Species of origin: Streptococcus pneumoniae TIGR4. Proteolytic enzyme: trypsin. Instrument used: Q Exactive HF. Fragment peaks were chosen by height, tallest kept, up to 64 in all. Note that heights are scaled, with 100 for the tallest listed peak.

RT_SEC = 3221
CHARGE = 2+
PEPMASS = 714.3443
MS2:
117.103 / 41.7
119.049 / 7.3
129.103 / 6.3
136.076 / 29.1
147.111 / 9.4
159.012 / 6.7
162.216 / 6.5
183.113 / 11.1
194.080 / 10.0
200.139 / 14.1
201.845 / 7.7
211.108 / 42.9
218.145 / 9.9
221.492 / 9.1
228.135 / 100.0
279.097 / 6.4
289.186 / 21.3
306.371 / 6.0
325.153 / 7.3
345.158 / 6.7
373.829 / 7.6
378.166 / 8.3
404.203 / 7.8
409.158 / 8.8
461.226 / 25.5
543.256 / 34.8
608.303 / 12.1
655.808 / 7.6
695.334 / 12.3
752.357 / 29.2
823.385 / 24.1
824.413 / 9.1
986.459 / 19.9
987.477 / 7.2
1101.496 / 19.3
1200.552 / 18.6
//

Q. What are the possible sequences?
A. VQVDYAGSFGDAAK
Confidence: 99%
Other contenders: none

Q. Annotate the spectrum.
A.
  147.111 y1
  289.186 y3
  608.303 y6
  695.334 y7
  752.357 y8
  823.385 y9
  986.459 y10
  1101.496 y11
  1200.552 y12
  228.135 b2
  129.103 y1-H2O
  655.808 y13-H2O^2+
  211.108 b2-NH3
  200.139 a2
  279.097 internal DY
  378.166 internal VDY
  136.076 imm(Y)

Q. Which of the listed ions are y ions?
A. y1, y3, y6, y7, y8, y9, y10, y11 and y12.

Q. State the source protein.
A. Lipoprotein (SP_0845, A0A0H2UPF3), residues 196 to 209.